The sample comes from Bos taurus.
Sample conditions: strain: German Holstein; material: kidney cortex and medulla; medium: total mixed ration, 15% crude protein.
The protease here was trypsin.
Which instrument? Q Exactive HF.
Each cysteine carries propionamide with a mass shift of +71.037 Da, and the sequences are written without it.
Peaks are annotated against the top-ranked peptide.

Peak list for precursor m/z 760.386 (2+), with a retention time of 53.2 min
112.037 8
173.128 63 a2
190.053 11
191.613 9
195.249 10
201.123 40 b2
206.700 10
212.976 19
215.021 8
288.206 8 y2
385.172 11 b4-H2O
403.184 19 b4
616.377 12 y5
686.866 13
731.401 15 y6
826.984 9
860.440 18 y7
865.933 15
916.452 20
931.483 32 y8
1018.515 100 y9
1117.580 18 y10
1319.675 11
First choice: SLSDVSAEDIQSLR
Match confidence: firm